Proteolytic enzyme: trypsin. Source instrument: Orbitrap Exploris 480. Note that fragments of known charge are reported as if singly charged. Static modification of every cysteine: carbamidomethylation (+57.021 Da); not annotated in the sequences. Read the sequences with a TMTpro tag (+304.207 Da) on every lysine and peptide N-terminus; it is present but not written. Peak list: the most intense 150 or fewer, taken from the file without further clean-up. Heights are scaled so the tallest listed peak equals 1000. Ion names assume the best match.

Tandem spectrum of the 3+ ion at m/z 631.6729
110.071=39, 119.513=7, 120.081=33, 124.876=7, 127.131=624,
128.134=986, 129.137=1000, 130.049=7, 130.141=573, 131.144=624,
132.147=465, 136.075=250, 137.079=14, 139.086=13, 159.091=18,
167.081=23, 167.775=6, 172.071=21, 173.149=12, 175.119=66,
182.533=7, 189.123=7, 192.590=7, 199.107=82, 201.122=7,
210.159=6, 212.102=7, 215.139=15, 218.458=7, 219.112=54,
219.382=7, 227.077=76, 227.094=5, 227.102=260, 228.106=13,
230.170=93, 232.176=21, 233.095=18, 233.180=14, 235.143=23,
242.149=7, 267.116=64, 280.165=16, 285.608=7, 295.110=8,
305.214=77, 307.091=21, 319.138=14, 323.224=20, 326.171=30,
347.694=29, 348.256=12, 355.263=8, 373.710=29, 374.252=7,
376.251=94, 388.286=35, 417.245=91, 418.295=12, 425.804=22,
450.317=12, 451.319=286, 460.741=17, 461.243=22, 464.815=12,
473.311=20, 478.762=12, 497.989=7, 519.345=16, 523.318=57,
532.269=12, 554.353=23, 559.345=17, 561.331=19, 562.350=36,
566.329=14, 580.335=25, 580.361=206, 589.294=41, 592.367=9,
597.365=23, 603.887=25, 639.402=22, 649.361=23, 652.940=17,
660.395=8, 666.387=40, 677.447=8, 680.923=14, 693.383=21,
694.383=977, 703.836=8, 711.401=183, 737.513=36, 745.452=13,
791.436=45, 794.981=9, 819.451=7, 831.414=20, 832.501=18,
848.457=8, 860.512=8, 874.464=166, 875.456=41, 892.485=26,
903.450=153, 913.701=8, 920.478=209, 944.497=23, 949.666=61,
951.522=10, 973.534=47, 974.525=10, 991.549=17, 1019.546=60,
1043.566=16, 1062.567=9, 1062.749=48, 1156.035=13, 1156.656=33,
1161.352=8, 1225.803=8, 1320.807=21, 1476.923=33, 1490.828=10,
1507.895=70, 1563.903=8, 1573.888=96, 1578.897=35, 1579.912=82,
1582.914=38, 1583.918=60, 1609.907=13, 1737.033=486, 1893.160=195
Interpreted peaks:
immonium F 120.081
reporter 127.131
reporter 128.134
reporter 129.137
reporter 130.141
reporter 131.144
reporter 132.147
immonium Y 136.075
immonium Y isotope 137.079
int GN 172.071
int PE-CO 199.107
int NP 212.102
int PE 227.102
int PE isotope 228.106
int YM-CO 267.116
int YM 295.110
tag ion 305.214
int FGN 319.138
int PEV 326.171
y3-NH3 2+ 347.694
a1 348.256
b1 376.251
y1 451.319
y5-NH3 2+ 478.762
b2 523.318
y2-H2O 562.350
b3 580.335
y2 580.361
a4 666.387
b4 694.383
y3 711.401
b5 791.436
y4 874.464
a6 892.485
b6-NH3 903.450
b6 920.478
y5 973.534
a7 991.549
b7 1019.546
Shortlist: {"AFGNPEVYMEK": 0.99}
Share of listed intensity explained: 74% | Cleavages seen: 10 of 10 | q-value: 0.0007